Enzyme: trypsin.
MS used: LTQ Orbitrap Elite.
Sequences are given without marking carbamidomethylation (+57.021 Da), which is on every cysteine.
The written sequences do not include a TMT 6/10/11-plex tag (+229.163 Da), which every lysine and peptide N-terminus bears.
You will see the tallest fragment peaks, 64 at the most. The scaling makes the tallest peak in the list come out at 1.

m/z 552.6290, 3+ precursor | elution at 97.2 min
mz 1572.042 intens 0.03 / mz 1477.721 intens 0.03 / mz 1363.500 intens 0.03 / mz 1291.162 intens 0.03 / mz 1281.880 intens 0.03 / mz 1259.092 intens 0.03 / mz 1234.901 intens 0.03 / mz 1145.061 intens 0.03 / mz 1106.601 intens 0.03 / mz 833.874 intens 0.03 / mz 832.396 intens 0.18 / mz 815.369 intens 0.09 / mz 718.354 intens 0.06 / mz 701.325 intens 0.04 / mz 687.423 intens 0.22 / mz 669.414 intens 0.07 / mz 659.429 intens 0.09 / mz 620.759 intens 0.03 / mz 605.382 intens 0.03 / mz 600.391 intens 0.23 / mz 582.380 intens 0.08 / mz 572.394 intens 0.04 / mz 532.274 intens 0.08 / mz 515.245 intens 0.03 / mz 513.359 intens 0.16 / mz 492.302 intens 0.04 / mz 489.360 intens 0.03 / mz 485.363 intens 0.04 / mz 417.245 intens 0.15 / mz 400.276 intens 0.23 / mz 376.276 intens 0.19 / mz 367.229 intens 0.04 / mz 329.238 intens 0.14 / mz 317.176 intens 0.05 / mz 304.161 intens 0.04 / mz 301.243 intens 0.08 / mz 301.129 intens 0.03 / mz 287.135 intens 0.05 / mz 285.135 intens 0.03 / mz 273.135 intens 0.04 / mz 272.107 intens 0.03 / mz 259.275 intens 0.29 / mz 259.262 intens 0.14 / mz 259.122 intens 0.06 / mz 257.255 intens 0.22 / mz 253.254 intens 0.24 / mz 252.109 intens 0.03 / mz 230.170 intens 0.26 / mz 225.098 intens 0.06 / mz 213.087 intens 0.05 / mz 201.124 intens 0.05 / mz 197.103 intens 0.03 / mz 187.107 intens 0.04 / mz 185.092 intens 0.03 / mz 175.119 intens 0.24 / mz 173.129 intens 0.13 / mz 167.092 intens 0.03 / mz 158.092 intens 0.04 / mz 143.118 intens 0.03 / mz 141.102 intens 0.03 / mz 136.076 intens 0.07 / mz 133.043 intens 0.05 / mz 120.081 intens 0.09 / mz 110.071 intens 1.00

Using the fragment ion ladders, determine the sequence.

A neutral mass of 1654.865 Da follows from the precursor at m/z 552.6290 with charge 3+.

y ions, from the C-terminus, starting at water plus a proton (19.018):
y1 175.119: +156.101 = R
y2 304.161: +129.042 = E
y3 417.245: +113.084 = L/I
y4 532.274: +115.029 = D
y5 718.354: +186.080 = W
y6 832.396: +114.042 = N
What is left from the last y ion to MH+: 823.48 = an unread stretch

Reading from the N-terminal end, the b series starts at a proton (1.007):
b1 329.238: +328.231 = V with the terminal +229.16
b2 400.276: +71.038 = A
b3 513.359: +113.083 = L/I
b4 600.391: +87.032 = S
b5 687.423: +87.032 = S

Between the cleavages of b 687.423 and y 832.396, by the precursor mass: 137.06 = H

VALSSHNWDIER matches; calculated mass 1654.863 Da. The masses do not tell L from I, so that choice is not read from the ladders.

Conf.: very strong
Fragment ions:
y1	175.119
y2	304.161
y3	417.245
y4	532.274
y5	718.354
y6	832.396
b1	329.238
b2	400.276
b3	513.359
b4	600.391
b5	687.423
y1-NH3	158.092
y2-NH3	287.135
y4-NH3	515.245
y5-NH3	701.325
y6-NH3	815.369
b4-H2O	582.380
b5-H2O	669.414
b8-H2O	1106.601
a1	301.243
a3	485.363
a4	572.394
a5	659.429
internal LS-CO	173.129
internal SH-CO	197.103
internal LS	201.124
internal SH	225.098
internal HN	252.109
internal NW-CO	273.135
internal NW	301.129
immonium H	110.071
cleaved tag	230.170